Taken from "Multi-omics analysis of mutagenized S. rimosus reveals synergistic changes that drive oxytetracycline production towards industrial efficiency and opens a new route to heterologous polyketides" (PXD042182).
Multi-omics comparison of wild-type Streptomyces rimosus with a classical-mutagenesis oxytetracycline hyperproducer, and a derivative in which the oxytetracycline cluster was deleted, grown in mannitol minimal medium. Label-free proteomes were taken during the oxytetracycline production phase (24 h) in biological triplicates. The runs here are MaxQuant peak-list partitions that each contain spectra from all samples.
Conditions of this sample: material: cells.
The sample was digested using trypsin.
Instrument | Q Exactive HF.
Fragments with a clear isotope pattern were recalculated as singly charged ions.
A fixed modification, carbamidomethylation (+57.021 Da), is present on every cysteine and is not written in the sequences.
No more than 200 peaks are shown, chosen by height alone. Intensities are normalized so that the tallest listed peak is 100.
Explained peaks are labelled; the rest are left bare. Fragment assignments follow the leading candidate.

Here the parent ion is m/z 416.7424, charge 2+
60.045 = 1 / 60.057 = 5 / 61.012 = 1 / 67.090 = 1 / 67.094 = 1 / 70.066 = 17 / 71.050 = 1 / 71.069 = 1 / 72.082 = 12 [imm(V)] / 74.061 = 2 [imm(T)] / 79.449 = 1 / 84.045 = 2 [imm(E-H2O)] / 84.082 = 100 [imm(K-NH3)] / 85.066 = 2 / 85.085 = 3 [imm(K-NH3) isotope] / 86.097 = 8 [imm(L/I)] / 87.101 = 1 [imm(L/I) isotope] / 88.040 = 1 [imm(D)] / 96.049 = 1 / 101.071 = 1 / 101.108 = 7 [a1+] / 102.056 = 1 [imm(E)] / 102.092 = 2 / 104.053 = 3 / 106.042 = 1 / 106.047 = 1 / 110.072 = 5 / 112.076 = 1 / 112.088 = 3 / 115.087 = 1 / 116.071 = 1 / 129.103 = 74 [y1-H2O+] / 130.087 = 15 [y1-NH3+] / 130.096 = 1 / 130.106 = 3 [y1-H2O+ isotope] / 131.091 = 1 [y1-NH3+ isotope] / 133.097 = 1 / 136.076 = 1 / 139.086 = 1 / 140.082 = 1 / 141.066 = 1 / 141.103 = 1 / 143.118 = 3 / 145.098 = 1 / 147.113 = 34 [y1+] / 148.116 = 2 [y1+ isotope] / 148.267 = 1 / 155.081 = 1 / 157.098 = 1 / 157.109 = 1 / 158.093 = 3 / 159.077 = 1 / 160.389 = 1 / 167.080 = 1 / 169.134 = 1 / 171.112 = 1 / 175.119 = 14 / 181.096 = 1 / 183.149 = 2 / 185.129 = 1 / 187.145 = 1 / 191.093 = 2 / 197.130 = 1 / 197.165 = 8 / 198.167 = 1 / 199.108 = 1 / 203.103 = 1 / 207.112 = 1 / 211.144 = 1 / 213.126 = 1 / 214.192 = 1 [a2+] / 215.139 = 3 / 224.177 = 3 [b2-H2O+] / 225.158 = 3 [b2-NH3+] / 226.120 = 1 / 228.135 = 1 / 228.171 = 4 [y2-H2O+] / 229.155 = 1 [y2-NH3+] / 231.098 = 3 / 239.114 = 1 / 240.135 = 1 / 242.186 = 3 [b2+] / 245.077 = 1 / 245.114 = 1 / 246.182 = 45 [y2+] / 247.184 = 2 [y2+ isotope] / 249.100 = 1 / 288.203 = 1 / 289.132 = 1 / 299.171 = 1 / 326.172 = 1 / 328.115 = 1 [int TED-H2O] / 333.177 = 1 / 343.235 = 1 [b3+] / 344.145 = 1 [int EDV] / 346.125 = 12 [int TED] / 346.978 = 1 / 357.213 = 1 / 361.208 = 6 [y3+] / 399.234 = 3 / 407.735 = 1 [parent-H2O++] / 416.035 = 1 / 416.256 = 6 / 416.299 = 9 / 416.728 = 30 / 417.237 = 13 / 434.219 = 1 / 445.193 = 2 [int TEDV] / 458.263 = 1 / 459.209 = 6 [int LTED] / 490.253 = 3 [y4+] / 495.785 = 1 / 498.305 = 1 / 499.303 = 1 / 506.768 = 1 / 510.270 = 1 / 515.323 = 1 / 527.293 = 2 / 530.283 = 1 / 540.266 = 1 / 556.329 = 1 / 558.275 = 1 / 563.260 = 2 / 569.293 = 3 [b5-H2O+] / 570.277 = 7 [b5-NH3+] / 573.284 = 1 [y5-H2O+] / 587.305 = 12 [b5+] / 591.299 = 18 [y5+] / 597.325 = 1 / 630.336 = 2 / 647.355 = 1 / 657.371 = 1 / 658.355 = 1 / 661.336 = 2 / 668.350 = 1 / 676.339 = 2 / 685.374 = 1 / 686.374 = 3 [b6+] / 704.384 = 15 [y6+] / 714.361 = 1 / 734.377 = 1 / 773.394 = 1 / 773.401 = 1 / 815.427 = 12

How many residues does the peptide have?
Length: 7 residues.

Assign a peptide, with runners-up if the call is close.
KLTEDVK, firm

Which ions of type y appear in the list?
y1, y2, y3, y4, y5 and y6.

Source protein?
Phosphoglycerate kinase (pgk, A0ABY3ZB14), residues 185 to 191.

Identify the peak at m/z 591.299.
The annotation at m/z 591.299 is y5+, which stands for the last 5 residues (TEDVK), charge 1+.